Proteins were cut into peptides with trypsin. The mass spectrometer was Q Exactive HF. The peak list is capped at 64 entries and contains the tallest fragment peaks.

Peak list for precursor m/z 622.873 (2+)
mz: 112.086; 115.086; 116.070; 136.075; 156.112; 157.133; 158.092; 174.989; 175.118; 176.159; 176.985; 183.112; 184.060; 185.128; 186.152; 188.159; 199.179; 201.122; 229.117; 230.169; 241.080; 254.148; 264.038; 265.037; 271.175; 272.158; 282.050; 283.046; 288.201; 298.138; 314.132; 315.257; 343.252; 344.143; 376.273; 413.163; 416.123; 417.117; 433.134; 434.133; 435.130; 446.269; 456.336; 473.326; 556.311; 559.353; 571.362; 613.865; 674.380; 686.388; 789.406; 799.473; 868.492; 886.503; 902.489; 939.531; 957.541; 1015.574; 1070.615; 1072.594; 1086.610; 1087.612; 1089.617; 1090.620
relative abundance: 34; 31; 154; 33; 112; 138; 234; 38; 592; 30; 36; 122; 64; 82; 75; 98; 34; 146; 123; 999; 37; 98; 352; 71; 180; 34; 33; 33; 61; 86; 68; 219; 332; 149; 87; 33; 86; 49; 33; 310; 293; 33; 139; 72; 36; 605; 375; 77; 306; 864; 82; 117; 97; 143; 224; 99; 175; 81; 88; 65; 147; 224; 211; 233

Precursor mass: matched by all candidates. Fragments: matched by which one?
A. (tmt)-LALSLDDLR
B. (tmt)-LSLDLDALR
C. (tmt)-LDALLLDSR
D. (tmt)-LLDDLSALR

Candidate D, (tmt)-LLDDLSALR. Count of matched b and y ions: 6 for A, 7 for B, 4 for C and 15 for D.

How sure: 0.99
Ion assignments: 112.086 is imm. R-17, 157.133 is internal AL-28, 158.092 is y1-17, 175.118 is y1, 183.112 is internal LS-18, 185.128 is internal AL, 201.122 is internal LS, 229.117 is internal LD, 230.169 is tag ion, 254.148 is internal LSA-18, 271.175 is y2-17, 272.158 is internal LSA, 288.201 is y2, 315.257 is a1, 343.252 is b1, 344.143 is internal LDD, 446.269 is y4, 456.336 is b2, 559.353 is y5, 571.362 is b3, 613.865 is precursor-18(2+), 674.380 is y6, 686.388 is b4, 789.406 is y7, 799.473 is b5, 868.492 is b6-18, 886.503 is b6, 902.489 is y8, 939.531 is b7-18, 957.541 is b7, 1070.615 is b8